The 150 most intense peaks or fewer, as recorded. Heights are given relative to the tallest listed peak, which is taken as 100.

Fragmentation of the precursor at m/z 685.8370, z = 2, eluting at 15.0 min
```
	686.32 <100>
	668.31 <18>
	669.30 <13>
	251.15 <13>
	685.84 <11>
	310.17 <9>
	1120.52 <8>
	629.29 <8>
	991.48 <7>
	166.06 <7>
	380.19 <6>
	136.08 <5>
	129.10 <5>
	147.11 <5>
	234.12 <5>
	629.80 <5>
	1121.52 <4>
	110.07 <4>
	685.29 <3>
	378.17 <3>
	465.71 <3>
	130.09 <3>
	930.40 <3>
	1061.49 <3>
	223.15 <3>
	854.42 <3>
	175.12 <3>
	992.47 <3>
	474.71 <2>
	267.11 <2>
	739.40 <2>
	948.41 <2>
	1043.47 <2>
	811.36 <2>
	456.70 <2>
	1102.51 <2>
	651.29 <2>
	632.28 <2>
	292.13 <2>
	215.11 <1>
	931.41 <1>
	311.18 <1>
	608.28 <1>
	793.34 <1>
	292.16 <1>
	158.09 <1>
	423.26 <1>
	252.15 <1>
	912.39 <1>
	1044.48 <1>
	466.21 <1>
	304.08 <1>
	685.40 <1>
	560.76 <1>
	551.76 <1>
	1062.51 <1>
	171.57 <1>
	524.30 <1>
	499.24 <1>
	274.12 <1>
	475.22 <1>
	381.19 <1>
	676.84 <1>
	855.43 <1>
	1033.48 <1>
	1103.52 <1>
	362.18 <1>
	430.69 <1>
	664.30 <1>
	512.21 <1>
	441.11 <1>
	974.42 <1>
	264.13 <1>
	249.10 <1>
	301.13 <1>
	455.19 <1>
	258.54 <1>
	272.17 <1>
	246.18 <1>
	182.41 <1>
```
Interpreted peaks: y_1 at 147.11; y_2 at 310.17; y_3 at 423.26; y_4 at 524.30; y_6 at 739.40; y_7 at 854.42; y_8 at 991.48; y_9 at 1120.52; y_9++ at 560.76; y_10++ at 629.29; b_2 at 251.15; b_3 at 380.19; b_5 at 632.28; b_8 at 948.41; b_8++ at 474.71; b_9 at 1061.49; y_1-H2O at 129.10; y_1-NH3 at 130.09; y_9-H2O at 1102.51; y_9-H2O++ at 551.76; b_3-H2O at 362.18; b_4-H2O at 499.24; b_8-H2O at 930.40; b_8-H2O++ at 465.71; a_2 at 223.15; precursor++ at 685.84; internal HE-H2O at 249.10; internal HE at 267.11; imm. H at 110.07; imm. Y at 136.08; b_2 13C at 252.15; y_2 13C at 311.18; b_3 13C at 381.19; b_8-H2O++ 13C at 466.21; y_10++ 13C at 629.80; y_7 13C at 855.43; y_9-H2O 13C at 1103.52; y_9 13C at 1121.52
Hits:
#1 IHEHDNTTIYK, firm, 99%
Molecular formula: C60H91N17O20
Calculated mass: 1369.6626 Da
Explained intensity: 41%
Cleavages seen: 9 of 10
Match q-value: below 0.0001

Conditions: Derived from Maribacter sp. MAR_2009_72. Recorded for this sample: strain: MAR_2009_72 (DSM 29384); material: cells; medium: HaHa_100V with 0.3 g/L casamino acids; treatment: galactose; dose: 2 g/L; time: harvest at OD600 0.25. Peptides were produced with trypsin as the protease. How were the spectra acquired? On Q Exactive HF, using HCD.